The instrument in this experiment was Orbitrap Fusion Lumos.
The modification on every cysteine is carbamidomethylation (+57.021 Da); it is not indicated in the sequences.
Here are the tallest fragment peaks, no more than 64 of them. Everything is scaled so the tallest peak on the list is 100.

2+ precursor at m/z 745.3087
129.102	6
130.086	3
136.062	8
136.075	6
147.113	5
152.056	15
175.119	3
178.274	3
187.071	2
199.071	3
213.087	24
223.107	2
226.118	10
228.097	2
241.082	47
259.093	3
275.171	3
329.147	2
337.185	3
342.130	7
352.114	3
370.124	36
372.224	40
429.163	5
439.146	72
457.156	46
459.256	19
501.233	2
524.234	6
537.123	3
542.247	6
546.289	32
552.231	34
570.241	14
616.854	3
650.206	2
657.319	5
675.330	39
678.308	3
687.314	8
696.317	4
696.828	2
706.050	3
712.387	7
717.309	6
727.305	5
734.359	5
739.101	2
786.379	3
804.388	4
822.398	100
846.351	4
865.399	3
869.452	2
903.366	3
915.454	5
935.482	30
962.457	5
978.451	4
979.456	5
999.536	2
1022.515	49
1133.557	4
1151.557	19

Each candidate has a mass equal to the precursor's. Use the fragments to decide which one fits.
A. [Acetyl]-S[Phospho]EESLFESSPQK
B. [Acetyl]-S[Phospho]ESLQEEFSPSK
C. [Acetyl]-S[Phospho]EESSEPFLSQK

[Acetyl]-S[Phospho]EESLFESSPQK, listed as A. b and y ion matches: 10 for A, 2 for B and 5 for C.

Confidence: 99%
Explained peaks:
y1-18 129.102
y1-17 130.086
y1 147.113
internal-PQ 226.118
b2-98 241.082
internal-EE 259.093
y2 275.171
b3-98 370.124
y3 372.224
b4-98 457.156
y4 459.256
b4-18 537.123
y5 546.289
b5-98 570.241
b5-18 650.206
y6-18 657.319
y6 675.330
prec-98(2+) 696.317
prec-98(2+) isotope 696.828
b6-98 717.309
y7-18 804.388
y7 822.398
b7-98 846.351
y8 935.482
y9 1022.515
y10 1151.557